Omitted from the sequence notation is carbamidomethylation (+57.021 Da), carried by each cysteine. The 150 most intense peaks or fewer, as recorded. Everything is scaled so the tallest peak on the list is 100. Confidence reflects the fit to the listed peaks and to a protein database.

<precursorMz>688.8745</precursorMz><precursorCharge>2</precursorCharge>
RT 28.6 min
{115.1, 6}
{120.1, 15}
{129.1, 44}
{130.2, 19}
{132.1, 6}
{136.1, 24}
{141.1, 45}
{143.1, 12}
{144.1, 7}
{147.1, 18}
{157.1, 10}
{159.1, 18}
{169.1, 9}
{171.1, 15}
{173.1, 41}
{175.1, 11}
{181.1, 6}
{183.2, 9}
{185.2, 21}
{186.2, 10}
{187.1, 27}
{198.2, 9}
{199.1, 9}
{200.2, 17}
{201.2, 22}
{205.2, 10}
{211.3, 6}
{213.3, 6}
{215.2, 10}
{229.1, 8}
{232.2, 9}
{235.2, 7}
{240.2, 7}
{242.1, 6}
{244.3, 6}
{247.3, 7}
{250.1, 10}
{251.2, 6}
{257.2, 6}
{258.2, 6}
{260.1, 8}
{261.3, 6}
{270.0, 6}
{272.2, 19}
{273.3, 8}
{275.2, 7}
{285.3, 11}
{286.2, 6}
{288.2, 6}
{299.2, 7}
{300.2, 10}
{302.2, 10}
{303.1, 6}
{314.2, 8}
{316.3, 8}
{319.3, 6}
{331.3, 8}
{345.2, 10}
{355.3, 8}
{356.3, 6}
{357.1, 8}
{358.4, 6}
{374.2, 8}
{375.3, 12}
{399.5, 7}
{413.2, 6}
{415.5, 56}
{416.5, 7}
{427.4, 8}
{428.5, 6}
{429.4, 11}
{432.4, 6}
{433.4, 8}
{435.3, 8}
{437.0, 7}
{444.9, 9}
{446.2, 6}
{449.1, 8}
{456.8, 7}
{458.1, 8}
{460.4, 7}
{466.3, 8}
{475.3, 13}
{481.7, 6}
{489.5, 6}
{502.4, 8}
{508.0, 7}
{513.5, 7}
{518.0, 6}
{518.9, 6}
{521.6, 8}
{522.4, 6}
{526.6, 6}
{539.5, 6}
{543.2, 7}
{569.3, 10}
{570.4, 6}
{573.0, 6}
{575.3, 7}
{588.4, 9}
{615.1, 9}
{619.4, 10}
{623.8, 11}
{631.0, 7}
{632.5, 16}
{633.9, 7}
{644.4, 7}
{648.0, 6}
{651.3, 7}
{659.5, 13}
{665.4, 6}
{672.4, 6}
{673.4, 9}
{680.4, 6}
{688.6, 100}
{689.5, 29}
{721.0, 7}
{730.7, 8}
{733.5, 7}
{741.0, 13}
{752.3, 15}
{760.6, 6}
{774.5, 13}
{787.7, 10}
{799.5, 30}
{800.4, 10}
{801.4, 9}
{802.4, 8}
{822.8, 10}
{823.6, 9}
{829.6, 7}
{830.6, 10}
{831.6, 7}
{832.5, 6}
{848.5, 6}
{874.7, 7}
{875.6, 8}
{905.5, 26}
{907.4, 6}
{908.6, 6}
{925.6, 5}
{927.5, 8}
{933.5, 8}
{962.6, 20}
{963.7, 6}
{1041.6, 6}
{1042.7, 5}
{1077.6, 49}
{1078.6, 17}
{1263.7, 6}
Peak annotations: 147.1 y1, 275.2 y2, 475.3 y4, 588.4 y5, 659.5 y6, 774.5 y7, 875.6 y8, 962.6 y9, 1077.6 y10, 1263.7 y11, 300.2 b2, 415.5 b3, 502.4 b4, 129.1 y1-H2O, 257.2 y2-H2O, 272.2 a2, 575.3 a5, 159.1 imm W, 416.5 b3 13C, 963.7 y9 13C, 1078.6 y10 13C
Best hit: IWDSTDALSLKK 99%
PTMs: none; Chemical formula: C62H101N15O20; Calculated mass: 1375.7347 Da; Mass error: -0.2 ppm; Intensity explained: 21%; Cleavages seen: 10 of 11; Protein match: Dihydrolipoyl dehydrogenase (lpdA, P57303); Residues: 162-173; Neutral mass: 1375.734 Da; Order taken from the database: S9-L10

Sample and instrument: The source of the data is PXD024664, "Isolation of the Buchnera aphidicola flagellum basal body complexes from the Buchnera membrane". The sample was prepared from Buchnera aphidicola str. APS (Acyrthosiphon pisum). Experimental condition: strain: APS (symbiont of Acyrthosiphon pisum); material: Buchnera cells isolated from pea aphids; host: Acyrthosiphon pisum line LSR1, 4th instar. The protein sample was treated with trypsin for digestion. These spectra were measured on Orbitrap Fusion. Fragment masses are of low resolution, good to about 0.5 m/z.